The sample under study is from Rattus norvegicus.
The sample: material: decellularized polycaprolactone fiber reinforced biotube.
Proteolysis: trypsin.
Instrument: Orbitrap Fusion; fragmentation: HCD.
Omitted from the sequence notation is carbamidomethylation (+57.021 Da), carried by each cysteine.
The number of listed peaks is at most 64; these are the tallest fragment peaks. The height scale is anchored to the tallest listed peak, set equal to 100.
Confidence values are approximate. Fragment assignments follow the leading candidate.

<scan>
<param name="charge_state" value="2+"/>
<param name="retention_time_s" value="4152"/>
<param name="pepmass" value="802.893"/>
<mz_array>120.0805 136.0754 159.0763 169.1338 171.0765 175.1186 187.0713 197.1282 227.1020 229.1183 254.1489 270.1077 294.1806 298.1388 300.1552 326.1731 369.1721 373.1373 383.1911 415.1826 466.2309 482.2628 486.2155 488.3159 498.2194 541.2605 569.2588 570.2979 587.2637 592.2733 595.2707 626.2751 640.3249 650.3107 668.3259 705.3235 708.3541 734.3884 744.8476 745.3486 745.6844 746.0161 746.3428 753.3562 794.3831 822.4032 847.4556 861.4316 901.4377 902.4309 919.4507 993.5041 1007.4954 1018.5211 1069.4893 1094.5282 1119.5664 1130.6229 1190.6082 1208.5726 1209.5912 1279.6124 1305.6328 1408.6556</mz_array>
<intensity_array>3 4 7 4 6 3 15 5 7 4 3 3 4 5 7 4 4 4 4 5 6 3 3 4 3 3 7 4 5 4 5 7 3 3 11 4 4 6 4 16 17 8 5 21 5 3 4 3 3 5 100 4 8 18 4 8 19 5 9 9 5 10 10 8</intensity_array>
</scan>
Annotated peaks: 919.4507 = y8, 1119.5664 = y10, 1018.5211 = y9, 187.0713 = b2, 668.3259 = b7-H2O, 1305.6328 = y12, 1190.6082 = y11, 626.2751 = internal PNLEGD, 300.1552 = b3, 569.2588 = b6-H2O, 159.0763 = a2, 466.2309 = y4, 415.1826 = b4, 794.3831 = parent-NH3++, 197.1282 = internal VP, 595.2707 = y5, 902.4309 = y8-NH3, 587.2637 = b6, 169.1338 = internal VP-CO, 708.3541 = y6, 294.1806 = y2, 229.1183 = internal LD, 822.4032 = y7, 486.2155 = b5, 901.4377 = y8-H2O, 120.0805 = immonium F
Best candidate: GELDATVPNLEGDFK
Posterior probability: 0.99
Other contenders: none found
Chemical formula: C70H109N17O26
Calculated mass: 1603.7730 Da
Share of listed intensity explained: 55%
Neutral mass: 1603.771 Da
Residues the ladder does not order: G1-E2, G12-D13, F14-K15